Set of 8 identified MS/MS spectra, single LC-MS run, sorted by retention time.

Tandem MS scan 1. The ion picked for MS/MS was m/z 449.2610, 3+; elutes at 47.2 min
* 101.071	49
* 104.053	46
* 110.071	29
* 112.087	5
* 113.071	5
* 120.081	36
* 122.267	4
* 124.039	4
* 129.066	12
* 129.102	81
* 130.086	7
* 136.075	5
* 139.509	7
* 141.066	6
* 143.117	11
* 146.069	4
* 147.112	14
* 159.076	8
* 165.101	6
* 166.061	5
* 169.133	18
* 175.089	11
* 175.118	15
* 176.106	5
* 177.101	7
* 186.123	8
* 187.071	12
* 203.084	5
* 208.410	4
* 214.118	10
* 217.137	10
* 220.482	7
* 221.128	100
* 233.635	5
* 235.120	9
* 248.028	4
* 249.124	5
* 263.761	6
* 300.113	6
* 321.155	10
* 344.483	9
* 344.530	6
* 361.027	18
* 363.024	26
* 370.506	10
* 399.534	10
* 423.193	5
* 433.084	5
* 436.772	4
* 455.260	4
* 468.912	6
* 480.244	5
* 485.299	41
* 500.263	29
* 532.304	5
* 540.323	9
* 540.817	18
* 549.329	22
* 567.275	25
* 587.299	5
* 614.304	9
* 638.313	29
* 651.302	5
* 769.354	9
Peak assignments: 101.071: imm Q; 112.087: imm R-NH3; 120.081: imm F; 175.118: y(1); 221.128: a(2); 249.124: b(2); 436.772: y(7)^2; 485.299: y(8)^2; 540.323: y(9)-H2O^2; 540.817: y(9)-NH3^2; 549.329: y(9)^2
Likeliest peptide: TFQPSVLKRNR
Confidence: fairly high, 90%
Also possible: n/a
Backbone bonds with an ion: 4 of 10
Measured neutral mass: 1344.761 Da

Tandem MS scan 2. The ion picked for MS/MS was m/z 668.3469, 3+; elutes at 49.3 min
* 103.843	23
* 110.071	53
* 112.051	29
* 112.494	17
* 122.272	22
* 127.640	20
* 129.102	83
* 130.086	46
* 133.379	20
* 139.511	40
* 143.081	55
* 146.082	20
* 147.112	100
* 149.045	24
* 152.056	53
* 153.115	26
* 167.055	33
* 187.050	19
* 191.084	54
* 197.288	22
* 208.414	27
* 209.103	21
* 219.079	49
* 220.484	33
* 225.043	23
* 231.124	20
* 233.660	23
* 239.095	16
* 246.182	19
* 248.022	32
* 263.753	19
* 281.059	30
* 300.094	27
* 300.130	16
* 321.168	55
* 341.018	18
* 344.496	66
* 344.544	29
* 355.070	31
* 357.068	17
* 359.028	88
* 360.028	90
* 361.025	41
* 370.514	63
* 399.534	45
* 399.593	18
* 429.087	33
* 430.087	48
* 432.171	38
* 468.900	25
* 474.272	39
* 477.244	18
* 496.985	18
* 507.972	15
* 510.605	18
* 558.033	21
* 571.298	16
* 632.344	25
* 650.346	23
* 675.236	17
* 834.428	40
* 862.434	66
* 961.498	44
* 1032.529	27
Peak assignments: 110.071: imm H; 129.102: y(1)-H2O; 130.086: y(1)-NH3; 147.112: y(1); 191.084: a(2); 219.079: b(2); 246.182: y(2); 474.272: y(4); 477.244: b(8)-H2O^2; 571.298: b(10)^2; 632.344: y(6); 834.428: b(7); 862.434: y(8); 961.498: y(9); 1032.529: y(10)
Likeliest peptide: SMVMRTKHAVTEASPMVK
Confidence: high, 99%
Also possible: n/a
Backbone bonds with an ion: 9 of 17
Measured neutral mass: 2002.019 Da

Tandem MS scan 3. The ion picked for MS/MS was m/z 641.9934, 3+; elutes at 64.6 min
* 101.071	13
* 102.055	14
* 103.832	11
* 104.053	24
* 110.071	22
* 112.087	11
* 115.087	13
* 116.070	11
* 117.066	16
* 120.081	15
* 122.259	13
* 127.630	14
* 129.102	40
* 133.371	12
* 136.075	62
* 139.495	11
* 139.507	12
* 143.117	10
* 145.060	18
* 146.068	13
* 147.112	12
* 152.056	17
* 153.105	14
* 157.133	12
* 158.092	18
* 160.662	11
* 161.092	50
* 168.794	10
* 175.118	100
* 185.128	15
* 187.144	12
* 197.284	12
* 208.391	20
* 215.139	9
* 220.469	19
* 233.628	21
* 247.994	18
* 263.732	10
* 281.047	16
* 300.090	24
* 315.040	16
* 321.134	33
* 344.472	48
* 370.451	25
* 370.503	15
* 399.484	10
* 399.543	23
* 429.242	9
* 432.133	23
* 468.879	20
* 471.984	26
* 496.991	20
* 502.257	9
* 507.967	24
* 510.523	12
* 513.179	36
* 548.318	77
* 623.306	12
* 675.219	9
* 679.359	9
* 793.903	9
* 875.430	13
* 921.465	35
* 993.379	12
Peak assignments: 101.071: imm Q; 102.055: imm E; 104.053: imm M; 112.087: imm R-NH3; 117.066: a(2); 120.081: imm F; 136.075: imm Y; 145.060: b(2); 158.092: y(1)-NH3; 175.118: y(1); 502.257: b(10)^2; 548.318: y(4); 623.306: b(13)^2; 679.359: y(5); 793.903: b(16)^2; 875.430: b(17)^2; 921.465: y(8)
Likeliest peptide: SGGGVRRGFEGGQMPLYR
Confidence: fairly high, 90%
Also possible: n/a
Backbone bonds with an ion: 6 of 17
Measured neutral mass: 1922.958 Da

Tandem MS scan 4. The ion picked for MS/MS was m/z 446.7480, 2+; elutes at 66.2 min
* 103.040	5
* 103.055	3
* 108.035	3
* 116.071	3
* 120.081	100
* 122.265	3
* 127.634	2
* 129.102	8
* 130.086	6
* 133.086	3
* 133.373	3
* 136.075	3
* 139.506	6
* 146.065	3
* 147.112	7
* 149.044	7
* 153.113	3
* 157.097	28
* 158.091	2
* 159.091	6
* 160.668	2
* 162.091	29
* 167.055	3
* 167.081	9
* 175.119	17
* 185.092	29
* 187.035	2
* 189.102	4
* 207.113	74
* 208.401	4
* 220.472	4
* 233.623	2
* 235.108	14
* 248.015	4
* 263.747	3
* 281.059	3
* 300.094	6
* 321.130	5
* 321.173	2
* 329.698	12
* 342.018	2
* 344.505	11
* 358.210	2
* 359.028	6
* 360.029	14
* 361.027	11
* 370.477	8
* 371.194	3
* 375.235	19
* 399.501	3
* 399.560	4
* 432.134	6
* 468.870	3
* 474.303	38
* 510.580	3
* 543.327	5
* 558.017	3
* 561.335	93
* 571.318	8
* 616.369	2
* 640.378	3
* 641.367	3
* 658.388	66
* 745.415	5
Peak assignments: 120.081: imm F; 157.097: int. SP-CO; 158.091: y(1)-NH3; 167.081: int. SP-H2O; 175.119: y(1); 185.092: int. SP; 207.113: a(2); 235.108: b(2); 329.698: y(6)^2; 358.210: y(3)-NH3; 371.194: int. SPSV; 375.235: y(3); 474.303: y(4); 543.327: y(5)-H2O; 561.335: y(5); 640.378: y(6)-H2O; 641.367: y(6)-NH3; 658.388: y(6); 745.415: y(7)
Likeliest peptide: FSPSVSLR
Confidence: high, 99%
Also possible: n/a
Backbone bonds with an ion: 6 of 7
Measured neutral mass: 891.481 Da

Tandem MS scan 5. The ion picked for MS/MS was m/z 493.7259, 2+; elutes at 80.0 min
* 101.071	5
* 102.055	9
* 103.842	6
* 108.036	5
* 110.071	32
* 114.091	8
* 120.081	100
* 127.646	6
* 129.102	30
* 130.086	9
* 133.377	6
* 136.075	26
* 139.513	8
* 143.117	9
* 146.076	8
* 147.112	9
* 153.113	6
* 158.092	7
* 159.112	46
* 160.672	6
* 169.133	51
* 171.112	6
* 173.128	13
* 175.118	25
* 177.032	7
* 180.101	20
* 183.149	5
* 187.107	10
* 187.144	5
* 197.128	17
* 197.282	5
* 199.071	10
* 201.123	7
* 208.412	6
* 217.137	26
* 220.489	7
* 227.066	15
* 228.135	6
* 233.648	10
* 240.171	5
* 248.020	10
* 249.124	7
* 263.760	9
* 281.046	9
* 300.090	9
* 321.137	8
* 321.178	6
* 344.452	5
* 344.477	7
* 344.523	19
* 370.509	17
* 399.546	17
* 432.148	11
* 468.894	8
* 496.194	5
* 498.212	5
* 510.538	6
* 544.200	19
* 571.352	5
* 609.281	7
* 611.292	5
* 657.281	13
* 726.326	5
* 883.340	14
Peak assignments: 136.075: imm Y; 158.092: y(1)-NH3; 175.118: y(1); 197.128: b(2)-CH4SO; 498.212: y(4); 611.292: y(5); 726.326: y(6)
Likeliest peptide: LM(ox)DLGCYR
Confidence: fairly high, 90%
Also possible: n/a
Backbone bonds with an ion: 4 of 7
Measured neutral mass: 985.437 Da

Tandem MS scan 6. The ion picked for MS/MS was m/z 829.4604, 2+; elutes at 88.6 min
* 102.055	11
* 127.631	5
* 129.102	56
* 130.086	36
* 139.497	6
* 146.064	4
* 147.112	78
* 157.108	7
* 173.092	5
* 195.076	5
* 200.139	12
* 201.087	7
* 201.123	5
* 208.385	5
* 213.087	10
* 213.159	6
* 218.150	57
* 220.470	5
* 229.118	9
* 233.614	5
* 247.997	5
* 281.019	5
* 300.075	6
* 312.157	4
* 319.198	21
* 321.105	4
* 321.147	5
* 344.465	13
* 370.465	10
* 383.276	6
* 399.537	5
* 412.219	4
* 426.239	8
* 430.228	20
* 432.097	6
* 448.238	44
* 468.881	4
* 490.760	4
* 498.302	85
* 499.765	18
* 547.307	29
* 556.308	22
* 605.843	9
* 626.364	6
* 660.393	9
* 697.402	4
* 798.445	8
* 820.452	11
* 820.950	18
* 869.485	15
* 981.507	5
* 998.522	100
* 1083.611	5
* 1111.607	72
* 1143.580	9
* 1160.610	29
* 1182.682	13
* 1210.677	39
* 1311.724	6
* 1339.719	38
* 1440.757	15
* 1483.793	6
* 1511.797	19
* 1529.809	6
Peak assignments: 102.055: imm E; 129.102: y(1)-H2O; 130.086: y(1)-NH3; 147.112: y(1); 213.159: b(2); 426.239: b(8)-H2O^2; 430.228: y(4)-H2O; 448.238: y(4); 498.302: b(4); 605.843: b(11)^2; 820.452: precursor-H2O^2; 820.950: precursor-NH3^2; 869.485: b(8); 1143.580: y(11)-NH3; 1160.610: y(11); 1182.682: a(11); 1210.677: b(11); 1511.797: b(14)
Likeliest peptide: VLERSNAVDLIVSDK
Confidence: fairly high, 90%
Also possible: n/a
Backbone bonds with an ion: 5 of 14
Measured neutral mass: 1656.906 Da

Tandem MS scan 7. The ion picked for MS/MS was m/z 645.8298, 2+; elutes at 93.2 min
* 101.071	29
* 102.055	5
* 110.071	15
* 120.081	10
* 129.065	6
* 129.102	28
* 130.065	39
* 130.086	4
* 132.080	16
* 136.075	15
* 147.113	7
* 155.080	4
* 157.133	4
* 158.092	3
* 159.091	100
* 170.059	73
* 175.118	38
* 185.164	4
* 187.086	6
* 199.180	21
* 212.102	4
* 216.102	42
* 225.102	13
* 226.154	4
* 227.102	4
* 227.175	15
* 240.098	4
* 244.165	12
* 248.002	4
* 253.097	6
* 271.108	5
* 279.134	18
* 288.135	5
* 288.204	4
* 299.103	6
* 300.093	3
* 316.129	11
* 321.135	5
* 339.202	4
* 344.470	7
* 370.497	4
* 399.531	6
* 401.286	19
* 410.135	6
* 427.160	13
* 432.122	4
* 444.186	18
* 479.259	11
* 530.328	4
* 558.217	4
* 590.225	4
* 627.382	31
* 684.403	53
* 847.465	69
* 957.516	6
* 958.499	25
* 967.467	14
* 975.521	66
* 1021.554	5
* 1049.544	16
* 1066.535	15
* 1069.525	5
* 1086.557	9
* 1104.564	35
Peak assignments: 101.071: imm Q; 102.055: imm E; 136.075: imm Y; 155.080: int. GP; 158.092: y(1)-NH3; 159.091: imm W; 175.118: y(1); 199.180: int. LL-CO; 227.102: int. PE; 227.175: int. LL; 288.135: a(2); 288.204: y(2); 316.129: b(2); 401.286: y(3); 427.160: b(3)-NH3; 444.186: b(3); 479.259: y(8)-H2O^2; 530.328: y(4); 590.225: b(4)-NH3; 627.382: y(5); 684.403: y(6); 847.465: y(7); 957.516: y(8)-H2O; 958.499: y(8)-NH3; 975.521: y(8); 1086.557: y(9)-H2O; 1104.564: y(9)
Likeliest peptide: WEQYGPELLR
Confidence: high, 99%
Also possible: n/a
Backbone bonds with an ion: 9 of 9
Measured neutral mass: 1289.645 Da

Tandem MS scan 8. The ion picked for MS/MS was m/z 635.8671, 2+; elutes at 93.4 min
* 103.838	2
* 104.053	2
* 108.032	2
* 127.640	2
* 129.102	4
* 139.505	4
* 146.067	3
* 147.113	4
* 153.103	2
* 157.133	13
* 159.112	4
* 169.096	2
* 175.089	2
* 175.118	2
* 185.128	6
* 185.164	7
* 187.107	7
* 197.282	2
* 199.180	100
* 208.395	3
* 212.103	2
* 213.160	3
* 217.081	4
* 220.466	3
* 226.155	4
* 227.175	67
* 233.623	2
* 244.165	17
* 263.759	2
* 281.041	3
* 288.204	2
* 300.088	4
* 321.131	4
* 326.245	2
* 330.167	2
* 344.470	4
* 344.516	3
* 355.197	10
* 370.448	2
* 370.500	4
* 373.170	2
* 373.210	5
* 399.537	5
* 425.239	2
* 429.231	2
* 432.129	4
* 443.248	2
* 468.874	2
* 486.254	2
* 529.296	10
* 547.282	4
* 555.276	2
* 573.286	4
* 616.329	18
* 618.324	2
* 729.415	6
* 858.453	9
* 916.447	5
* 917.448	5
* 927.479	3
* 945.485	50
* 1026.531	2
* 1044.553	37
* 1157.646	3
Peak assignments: 129.102: y(1)-H2O; 147.113: y(1); 159.112: int. VS-CO; 169.096: int. VS-H2O; 185.164: int. LV-CO; 187.107: int. VS; 199.180: a(2); 213.160: int. LV; 217.081: int. SE; 226.155: y(2)-H2O; 227.175: b(2); 244.165: y(2); 326.245: b(3); 330.167: int. SEL; 355.197: y(3)-H2O; 373.170: int. SGVE; 373.210: y(3); 429.231: int. LVSE; 529.296: y(5); 616.329: y(6); 729.415: y(7); 858.453: y(8); 927.479: y(9)-H2O; 945.485: y(9); 1026.531: y(10)-H2O; 1044.553: y(10); 1157.646: y(11)
Likeliest peptide: LLVSELSGVEPK
Confidence: high, 99%
Also possible: n/a
Backbone bonds with an ion: 10 of 11
Measured neutral mass: 1269.720 Da

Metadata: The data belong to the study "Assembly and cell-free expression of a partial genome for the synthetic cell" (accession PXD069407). Conditions of this sample: material: cell-free expression reaction (PURE system); time: 16 h at 37 °C; extract: tryptic digest. Proteolysis: trypsin. Note that the instrument was Q Exactive.